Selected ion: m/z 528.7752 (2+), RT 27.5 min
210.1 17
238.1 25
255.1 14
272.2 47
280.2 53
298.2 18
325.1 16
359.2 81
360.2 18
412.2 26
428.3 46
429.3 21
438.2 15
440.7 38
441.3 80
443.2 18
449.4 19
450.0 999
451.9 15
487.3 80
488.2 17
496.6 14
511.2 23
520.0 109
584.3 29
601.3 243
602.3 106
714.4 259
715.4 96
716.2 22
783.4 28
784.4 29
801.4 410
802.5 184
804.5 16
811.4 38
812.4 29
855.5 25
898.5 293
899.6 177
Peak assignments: 238.1 b3-H2O; 272.2 y2; 359.2 y3; 360.2 y3+i; 428.3 a5; 438.2 b5-H2O; 450.0 y8^2; 487.3 y4; 488.2 y4+i; 520.0 parent-H2O^2; 584.3 y5-NH3; 601.3 y5; 602.3 y5+i; 714.4 y6; 715.4 y6+i; 783.4 y7-H2O; 784.4 y7-NH3; 801.4 y7; 802.5 y7+i; 898.5 y8; 899.6 y8+i
Match: GTPSLNQSPR (prob. 0.99)
Formula: C43H73N15O16
Theoretical neutral mass: 1055.5360 Da
Error: -0.1 ppm
Explained intensity: 87%
Cleavages seen: 7 of 9
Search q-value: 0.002
Cleavage: one end was not made by the enzyme

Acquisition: Sampled organism(s): Arabidopsis thaliana. Conditions of this sample: genotype: DCS6 overexpression (YFP tag); treatment: immunoprecipitation bait DCS6 (YFP tag). The proteins underwent trypsin digestion. Data were collected with HCD fragmentation on Orbitrap Fusion. The fragment scans are low resolution (about ±0.5 m/z).